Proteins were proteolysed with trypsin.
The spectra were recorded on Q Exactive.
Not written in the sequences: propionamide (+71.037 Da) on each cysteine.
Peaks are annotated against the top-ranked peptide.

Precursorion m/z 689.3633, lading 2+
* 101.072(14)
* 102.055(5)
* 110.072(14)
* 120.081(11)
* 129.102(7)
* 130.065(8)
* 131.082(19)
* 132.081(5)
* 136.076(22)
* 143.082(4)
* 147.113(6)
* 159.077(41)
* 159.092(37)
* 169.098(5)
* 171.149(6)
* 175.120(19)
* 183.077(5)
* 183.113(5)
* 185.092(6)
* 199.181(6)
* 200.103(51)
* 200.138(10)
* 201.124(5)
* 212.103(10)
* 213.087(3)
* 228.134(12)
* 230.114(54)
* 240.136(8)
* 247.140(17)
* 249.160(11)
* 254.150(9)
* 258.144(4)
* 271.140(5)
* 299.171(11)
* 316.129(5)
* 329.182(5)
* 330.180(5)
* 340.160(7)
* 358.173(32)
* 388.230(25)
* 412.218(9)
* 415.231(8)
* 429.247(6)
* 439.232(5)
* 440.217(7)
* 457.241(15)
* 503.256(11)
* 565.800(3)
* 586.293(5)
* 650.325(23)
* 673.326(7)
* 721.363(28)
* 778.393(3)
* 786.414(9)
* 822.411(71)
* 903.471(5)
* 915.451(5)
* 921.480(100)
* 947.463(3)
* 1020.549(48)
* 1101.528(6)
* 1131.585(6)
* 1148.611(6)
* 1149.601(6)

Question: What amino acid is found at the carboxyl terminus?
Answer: Arginine (R).

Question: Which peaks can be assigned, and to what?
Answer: 175.120 = y1 +R | 388.230 = y3 +NV | 503.256 = y4 +D | 650.325 = y5 +F | 721.363 = y6 +A | 822.411 = y7 +T | 921.480 = y8 +V | 1020.549 = y9 +V | 1148.611 = y10 +Q | 159.077 = b2 +SA | 230.114 = b3 +A | 358.173 = b4 +Q | 457.241 = b5 +V | 903.471 = y8-H2O | 1131.585 = y10-NH3 | 565.800 = y10-H2O²⁺ | 212.103 = b3-H2O | 340.160 = b4-H2O | 439.232 = b5-H2O | 440.217 = b5-NH3 | 131.082 = a2 | 330.180 = a4 | 429.247 = a5 | 143.082 = int AA | 183.113 = int VT-H2O | 200.103 = int AQ | 200.138 = int QV-CO | 201.124 = int VT | 228.134 = int QV | 271.140 = int AAQ | 299.171 = int AQV | 101.072 = immonium Q | 120.081 = immonium F

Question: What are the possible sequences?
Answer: SAAQVVTAFDNVR, 99%

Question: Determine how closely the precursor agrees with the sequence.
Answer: Theoretical m/z = 689.3597, thus error = +5.2 ppm.